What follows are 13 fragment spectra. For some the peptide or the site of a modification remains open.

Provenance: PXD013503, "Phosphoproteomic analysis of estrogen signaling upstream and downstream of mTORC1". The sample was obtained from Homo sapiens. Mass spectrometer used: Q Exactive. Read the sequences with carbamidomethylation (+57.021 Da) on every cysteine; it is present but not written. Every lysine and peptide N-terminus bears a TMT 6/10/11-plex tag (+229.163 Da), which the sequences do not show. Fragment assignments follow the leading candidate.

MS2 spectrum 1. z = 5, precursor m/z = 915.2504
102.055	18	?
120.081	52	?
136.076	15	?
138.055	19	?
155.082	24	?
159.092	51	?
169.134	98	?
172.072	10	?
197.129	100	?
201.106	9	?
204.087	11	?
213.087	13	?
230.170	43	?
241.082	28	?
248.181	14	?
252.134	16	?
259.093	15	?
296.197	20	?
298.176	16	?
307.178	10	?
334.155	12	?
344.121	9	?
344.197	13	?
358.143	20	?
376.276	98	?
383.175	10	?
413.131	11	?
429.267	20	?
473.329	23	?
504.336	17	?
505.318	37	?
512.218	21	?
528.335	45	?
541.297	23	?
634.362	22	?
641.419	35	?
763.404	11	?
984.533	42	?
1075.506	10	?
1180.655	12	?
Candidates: unknown

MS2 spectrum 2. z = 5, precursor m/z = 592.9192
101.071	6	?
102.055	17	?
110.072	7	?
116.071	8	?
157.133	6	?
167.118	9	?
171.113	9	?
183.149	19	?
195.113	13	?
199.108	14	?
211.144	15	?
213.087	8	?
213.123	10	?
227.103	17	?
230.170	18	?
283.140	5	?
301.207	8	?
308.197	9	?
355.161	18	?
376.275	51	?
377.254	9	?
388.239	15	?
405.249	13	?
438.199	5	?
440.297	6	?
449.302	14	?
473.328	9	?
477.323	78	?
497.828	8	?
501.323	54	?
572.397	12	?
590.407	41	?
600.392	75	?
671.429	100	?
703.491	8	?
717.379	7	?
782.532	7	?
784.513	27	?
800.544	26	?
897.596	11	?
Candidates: none found

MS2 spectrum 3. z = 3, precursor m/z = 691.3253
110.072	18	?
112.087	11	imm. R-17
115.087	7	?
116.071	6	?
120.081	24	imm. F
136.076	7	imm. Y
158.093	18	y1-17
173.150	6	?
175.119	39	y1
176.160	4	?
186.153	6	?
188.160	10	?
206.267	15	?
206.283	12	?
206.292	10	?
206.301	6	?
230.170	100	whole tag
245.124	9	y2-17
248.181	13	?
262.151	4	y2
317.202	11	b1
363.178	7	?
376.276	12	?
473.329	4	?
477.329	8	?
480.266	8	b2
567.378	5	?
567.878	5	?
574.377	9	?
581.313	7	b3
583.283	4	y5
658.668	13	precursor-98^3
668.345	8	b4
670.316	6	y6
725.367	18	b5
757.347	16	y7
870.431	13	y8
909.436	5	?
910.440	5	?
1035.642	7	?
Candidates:
* SYTSGPGS(+79.97)RISSSSFSR (almost certain, 98%)
Monoisotopic mass: 2070.9575 Da | Backbone bonds with an ion: 11 of 16

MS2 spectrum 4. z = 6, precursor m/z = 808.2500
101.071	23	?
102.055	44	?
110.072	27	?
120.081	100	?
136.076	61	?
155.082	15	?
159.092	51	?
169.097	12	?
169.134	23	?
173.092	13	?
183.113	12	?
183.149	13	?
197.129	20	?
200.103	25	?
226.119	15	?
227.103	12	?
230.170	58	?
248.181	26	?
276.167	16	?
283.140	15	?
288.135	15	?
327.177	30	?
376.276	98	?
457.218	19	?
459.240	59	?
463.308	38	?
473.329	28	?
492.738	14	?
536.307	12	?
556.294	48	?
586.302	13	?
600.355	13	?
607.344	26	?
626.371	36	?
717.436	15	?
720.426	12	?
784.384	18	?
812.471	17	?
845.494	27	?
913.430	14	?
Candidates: no reliable match

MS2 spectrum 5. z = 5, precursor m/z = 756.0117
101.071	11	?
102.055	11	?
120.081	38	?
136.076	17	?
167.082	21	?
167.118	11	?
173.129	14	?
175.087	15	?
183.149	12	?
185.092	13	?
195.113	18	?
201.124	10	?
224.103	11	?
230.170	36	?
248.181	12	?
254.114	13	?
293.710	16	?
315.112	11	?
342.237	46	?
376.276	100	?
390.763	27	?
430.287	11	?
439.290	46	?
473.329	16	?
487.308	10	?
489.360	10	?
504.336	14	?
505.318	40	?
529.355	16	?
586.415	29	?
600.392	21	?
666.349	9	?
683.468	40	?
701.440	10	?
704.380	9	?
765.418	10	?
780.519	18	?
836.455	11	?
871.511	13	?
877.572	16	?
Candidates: none found

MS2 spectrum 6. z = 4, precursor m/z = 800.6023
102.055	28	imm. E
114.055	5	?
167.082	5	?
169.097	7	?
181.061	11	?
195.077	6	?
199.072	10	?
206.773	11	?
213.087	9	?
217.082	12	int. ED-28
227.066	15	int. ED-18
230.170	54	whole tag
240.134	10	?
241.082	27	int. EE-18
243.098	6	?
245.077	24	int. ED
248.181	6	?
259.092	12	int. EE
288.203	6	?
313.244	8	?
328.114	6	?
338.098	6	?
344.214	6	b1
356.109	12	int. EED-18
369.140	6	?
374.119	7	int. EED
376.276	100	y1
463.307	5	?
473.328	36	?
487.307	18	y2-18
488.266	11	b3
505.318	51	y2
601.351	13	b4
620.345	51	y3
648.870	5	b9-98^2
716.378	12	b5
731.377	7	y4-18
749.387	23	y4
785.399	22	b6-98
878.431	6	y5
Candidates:
* NGSLDS(+79.97)PGKQDT(+79.97)EEDEEEDEK with an M+1 precursor (almost certain, 99%)
Monoisotopic mass: 3197.3783 Da | Backbone bonds with an ion: 9 of 20

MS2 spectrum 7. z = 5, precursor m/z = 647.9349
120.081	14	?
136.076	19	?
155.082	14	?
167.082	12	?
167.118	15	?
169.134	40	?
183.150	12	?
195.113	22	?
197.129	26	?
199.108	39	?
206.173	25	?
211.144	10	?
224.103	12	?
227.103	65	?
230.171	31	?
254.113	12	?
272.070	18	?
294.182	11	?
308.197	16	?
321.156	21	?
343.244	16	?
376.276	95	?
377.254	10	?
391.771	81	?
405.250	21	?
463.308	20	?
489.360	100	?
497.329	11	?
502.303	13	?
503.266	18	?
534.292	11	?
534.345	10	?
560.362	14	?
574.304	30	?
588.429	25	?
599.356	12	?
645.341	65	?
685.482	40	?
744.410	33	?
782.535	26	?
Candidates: unidentified

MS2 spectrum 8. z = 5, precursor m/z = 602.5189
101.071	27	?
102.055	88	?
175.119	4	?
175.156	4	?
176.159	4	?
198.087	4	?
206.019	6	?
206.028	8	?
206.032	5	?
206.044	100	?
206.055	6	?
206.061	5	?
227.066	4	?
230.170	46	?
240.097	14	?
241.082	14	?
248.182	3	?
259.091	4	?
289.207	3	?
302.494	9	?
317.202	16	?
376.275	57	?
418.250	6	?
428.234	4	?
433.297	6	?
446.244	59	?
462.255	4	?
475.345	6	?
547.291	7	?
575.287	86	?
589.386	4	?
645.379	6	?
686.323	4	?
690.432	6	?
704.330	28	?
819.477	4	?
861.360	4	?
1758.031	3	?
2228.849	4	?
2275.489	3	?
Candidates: unknown

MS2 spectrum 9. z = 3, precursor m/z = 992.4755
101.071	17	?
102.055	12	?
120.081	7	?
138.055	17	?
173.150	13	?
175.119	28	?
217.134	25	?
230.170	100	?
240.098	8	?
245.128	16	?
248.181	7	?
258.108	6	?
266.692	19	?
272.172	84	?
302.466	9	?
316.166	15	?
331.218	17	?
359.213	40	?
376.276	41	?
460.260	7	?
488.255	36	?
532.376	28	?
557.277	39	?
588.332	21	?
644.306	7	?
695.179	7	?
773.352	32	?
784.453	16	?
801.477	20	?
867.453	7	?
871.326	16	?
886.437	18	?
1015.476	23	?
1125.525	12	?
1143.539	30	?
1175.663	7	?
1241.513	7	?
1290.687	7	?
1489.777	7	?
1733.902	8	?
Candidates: unidentified

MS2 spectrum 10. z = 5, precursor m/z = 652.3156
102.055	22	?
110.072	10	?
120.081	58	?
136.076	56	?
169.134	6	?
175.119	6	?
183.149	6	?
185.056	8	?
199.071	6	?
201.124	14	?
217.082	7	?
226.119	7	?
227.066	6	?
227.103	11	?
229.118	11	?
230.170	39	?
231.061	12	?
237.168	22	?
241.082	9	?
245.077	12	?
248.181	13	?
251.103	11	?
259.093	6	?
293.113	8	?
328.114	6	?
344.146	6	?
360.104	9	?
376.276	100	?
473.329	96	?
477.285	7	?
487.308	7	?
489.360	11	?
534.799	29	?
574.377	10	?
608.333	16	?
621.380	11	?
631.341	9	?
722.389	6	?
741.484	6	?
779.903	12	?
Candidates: unidentified

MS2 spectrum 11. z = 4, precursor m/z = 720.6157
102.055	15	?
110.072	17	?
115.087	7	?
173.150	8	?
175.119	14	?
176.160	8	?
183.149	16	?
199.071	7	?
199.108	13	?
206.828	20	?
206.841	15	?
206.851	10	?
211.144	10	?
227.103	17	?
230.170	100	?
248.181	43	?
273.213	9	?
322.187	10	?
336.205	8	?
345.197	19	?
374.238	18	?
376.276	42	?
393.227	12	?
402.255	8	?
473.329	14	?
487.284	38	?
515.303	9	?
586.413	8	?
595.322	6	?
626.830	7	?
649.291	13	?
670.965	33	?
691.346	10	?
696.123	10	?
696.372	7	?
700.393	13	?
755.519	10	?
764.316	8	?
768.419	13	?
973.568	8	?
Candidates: unassigned

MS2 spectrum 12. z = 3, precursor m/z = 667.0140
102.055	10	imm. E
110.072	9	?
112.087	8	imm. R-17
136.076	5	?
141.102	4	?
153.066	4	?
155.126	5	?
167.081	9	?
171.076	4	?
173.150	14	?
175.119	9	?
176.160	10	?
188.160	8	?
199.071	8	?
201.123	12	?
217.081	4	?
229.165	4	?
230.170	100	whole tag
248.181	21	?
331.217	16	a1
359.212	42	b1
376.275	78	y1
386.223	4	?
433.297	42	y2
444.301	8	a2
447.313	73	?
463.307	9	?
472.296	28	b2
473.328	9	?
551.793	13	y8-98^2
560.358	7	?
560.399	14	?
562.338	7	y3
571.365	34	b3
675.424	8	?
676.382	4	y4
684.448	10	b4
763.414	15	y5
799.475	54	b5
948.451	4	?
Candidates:
* ELVLDNS(+79.97)RSNEGK (highly likely, 90%)
* ELVLDNSRS(+79.97)NEGK (less likely, 10%)
Monoisotopic mass: 1998.0189 Da | Backbone bonds with an ion: 10 of 12

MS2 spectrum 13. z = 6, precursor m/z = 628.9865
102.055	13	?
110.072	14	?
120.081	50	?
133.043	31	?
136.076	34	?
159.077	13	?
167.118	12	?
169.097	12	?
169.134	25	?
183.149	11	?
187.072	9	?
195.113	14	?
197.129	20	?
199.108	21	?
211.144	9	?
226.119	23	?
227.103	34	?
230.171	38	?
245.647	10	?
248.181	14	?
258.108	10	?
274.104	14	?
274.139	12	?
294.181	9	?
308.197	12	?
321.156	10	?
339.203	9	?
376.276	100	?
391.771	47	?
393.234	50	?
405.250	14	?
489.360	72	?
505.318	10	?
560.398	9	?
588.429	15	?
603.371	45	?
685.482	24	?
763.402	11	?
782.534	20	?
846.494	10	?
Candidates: none found